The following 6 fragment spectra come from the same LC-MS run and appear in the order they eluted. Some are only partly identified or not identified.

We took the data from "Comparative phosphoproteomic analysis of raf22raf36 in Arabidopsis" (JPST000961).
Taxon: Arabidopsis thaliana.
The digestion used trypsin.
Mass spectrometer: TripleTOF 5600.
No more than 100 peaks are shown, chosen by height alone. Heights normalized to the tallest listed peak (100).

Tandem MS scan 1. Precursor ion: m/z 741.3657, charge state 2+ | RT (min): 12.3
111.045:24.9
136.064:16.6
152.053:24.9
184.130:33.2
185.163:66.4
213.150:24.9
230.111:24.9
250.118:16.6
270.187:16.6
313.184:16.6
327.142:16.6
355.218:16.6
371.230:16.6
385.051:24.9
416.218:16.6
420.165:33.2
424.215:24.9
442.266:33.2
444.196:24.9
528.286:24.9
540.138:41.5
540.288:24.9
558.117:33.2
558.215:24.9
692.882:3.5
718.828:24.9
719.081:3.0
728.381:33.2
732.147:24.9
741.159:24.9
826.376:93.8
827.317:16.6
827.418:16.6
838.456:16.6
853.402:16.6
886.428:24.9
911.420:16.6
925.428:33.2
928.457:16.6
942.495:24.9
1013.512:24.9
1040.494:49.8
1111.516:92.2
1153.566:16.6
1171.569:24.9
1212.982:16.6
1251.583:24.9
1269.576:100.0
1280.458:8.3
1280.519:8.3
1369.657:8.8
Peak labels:
826.376: y7
925.428: y8
1111.516: y10
1269.576: y12
270.187: b3
371.230: b4
442.266: b5
313.184: y3-98
528.286: y5-98
728.381: y7-98
942.495: y9-98
1013.512: y10-98
1251.583: y12-18
838.456: b9-18
185.163: a2
416.218: int TVSQ
Best candidate: IVGTADVTVSQS[+79.9663]PK
Conf.: probable, 90%
Other candidates: IVGTADVTVS[+79.9663]QSPK - outside chance, 5%
Positional isomers that this scan does not fully resolve.
Modifications: phosphorylation on S12
Calculated mass: 1480.7174 Da
Bond coverage: 6 of 13

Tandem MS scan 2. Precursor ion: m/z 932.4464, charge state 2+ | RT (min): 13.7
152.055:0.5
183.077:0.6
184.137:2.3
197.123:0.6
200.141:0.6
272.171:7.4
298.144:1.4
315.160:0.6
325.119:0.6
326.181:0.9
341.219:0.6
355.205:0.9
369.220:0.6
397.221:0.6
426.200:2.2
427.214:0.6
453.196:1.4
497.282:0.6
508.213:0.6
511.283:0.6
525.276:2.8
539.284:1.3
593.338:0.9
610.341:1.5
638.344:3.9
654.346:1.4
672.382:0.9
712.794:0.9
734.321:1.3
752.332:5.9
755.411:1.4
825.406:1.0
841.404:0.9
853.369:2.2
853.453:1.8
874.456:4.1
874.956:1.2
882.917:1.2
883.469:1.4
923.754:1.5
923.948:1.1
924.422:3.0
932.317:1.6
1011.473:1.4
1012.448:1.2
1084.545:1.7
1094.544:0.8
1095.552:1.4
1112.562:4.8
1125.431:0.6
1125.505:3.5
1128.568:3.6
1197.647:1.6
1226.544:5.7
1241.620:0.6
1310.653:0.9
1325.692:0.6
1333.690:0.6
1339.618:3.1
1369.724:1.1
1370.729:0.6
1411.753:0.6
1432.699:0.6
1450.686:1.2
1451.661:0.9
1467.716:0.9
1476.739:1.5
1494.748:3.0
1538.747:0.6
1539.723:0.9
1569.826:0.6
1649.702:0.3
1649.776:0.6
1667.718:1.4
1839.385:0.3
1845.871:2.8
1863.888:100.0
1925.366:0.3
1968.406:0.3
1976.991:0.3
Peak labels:
272.171: y2
453.196: y3
752.332: y6
853.369: y7
924.422: y8
1011.473: y9
1125.505: y10
1226.544: y11
1339.618: y12
1467.716: y13
1538.747: y14
882.917: y16(2+)
525.276: b5
638.344: b6
853.453: b8
1112.562: b11
1310.653: b13
355.205: y3-98
654.346: y6-98
734.321: y6-18
755.411: y7-98
1128.568: y11-98
1369.724: y13-98
1450.686: y13-17
1649.776: y15-18
1094.544: b11-18
1095.552: b11-17
1494.748: b15-98
883.469: precursor-98(2+)
923.948: precursor-17(2+)
1863.888: precursor
426.200: int PEAQ
539.284: int PEAQI
1370.729: y13-98 13C
Best candidate: VPEAQITNSATPTTT[+79.9663]PR
Conf.: probable, 90%
Other candidates: none
Modifications: phosphorylation on T15
Calculated mass: 1862.8775 Da
Bond coverage: 13 of 16

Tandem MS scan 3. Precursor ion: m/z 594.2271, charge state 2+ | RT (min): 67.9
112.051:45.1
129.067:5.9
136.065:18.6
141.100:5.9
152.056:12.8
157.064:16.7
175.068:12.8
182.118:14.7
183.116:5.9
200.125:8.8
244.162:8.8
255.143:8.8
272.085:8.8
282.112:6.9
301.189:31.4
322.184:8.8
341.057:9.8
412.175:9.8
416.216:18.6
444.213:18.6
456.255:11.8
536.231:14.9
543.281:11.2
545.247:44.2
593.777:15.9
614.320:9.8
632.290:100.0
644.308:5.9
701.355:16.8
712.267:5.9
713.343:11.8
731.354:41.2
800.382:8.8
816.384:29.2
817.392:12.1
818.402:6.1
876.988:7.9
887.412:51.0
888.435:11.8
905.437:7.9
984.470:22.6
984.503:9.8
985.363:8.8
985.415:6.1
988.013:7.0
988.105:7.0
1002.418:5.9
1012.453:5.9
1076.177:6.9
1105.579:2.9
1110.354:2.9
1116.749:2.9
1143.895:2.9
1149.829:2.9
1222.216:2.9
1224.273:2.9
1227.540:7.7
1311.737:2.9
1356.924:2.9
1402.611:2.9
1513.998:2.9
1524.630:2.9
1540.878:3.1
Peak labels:
244.162: y2
301.189: y3
416.216: y4
545.247: y5
632.290: y6
731.354: y7
713.343: y7-18
800.382: y8-98
887.412: y9-98
444.213: y9-98(2+)
1002.418: y10-98
272.085: b3-18
Best candidate: SDSS[+79.9663]VSEDGPK
Conf.: favoured, 70%
Other candidates: SDS[+79.9663]SVSEDGPK - outside chance, 25%; S[+79.9663]DSSVSEDGPK - outside chance, 5%
Positional isomers that this scan does not fully resolve.

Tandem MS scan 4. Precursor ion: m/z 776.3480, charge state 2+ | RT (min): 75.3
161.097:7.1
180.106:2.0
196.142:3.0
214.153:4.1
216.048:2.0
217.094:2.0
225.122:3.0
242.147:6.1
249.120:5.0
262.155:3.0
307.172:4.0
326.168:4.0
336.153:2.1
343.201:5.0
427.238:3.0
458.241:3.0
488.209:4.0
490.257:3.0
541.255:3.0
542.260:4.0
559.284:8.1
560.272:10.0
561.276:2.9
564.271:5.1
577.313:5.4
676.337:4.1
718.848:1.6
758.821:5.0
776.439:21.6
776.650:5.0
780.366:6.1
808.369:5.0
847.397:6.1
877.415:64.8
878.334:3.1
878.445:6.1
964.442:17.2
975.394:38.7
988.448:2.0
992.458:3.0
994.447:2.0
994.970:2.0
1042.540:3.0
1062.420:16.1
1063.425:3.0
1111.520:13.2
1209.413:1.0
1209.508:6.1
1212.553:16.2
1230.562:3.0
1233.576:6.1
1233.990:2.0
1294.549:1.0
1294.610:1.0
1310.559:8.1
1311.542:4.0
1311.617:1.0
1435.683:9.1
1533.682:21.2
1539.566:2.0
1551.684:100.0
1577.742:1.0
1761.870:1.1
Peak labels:
262.155: y2
564.271: y5
878.334: y7
975.394: y8
488.209: y8(2+)
1062.420: y9
1209.508: y10
1310.559: y11
242.147: b2
343.201: b3
490.257: b4
780.366: y7-98
877.415: y8-98
964.442: y9-98
1111.520: y10-98
1212.553: y11-98
225.122: b2-17
326.168: b3-17
559.284: b5-18
560.272: b5-17
214.153: a2
1551.684: precursor
561.276: b5-17 13C
1063.425: y9 13C
Best candidate: QLTFSPS[+79.9663]FSSQSR
Conf.: favoured, 80%
Other candidates: QLTFSPSFSS[+79.9663]QSR - outside chance, 5%; QLTFSPSFS[+79.9663]SQSR - outside chance, 5%
Positional isomers that this scan does not fully resolve.

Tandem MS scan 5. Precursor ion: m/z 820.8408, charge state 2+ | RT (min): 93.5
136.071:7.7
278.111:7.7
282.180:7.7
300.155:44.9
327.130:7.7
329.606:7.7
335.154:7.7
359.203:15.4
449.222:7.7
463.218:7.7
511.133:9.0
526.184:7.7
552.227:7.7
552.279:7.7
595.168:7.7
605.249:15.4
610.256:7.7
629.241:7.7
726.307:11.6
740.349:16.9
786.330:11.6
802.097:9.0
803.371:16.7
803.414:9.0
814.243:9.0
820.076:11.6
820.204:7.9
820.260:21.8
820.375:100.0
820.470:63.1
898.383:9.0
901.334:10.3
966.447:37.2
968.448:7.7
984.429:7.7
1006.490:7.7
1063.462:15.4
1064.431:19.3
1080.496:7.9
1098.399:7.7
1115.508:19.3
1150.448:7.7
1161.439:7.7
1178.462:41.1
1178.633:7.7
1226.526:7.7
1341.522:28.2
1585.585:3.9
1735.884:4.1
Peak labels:
359.203: y3
1178.462: y9
1341.522: y10
300.155: b3
463.218: b4
803.371: y7-98
966.447: y8-98
1161.439: y9-17
278.111: int YN
Best candidate: [+42.0106]-SGLYNYNNFS[+79.9663]PSR
Conf.: probable, 90%
Other candidates: none
Modifications: acetylation on the N-terminus and phosphorylation on S10
Calculated mass: 1639.6668 Da
Bond coverage: 3 of 12
Protein match: KH domain-containing protein At3g08620 (At3g08620, Q8GYR4)
Protein positions: 2-14

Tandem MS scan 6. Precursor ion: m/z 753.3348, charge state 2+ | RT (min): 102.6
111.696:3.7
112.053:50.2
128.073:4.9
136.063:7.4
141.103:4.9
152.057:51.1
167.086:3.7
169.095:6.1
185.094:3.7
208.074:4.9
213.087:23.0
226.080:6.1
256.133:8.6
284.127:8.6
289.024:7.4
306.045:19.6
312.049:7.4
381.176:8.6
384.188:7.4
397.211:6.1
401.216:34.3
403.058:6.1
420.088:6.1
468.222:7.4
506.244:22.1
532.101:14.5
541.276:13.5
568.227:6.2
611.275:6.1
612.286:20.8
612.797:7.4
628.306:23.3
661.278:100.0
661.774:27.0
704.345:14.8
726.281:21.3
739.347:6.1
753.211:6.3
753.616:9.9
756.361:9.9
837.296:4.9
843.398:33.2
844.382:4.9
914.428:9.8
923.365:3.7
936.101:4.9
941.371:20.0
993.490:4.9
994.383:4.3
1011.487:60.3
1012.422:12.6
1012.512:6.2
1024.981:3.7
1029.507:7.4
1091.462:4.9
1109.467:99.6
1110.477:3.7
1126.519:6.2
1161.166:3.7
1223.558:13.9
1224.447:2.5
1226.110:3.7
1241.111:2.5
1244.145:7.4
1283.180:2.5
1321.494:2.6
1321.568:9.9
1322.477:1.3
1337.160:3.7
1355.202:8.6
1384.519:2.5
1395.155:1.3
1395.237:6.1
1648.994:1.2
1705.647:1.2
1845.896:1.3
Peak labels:
401.216: y3
726.281: y6
941.371: y8
1012.422: y9
1109.467: y10
1321.568: y12
661.278: y12(2+)
397.211: b4
384.188: y3-17
541.276: y5-98
628.306: y6-98
756.361: y7-98
843.398: y8-98
923.365: y8-18
914.428: y9-98
994.383: y9-18
1011.487: y10-98
1091.462: y10-18
506.244: y10-98(2+)
1126.519: y11-98
1223.558: y12-98
612.286: y12-98(2+)
704.345: precursor-98(2+)
185.094: int PD-28
213.087: int PD
256.133: int PAS
284.127: int APD
381.176: int APDP
661.774: y12(2+) 13C
1110.477: y10 13C
Best candidate: LAPDPASQSAS[+79.9663]PER
Conf.: secure, 98%
Other candidates: none
Modifications: phosphorylation on S11
Calculated mass: 1504.6559 Da
Bond coverage: 6 of 13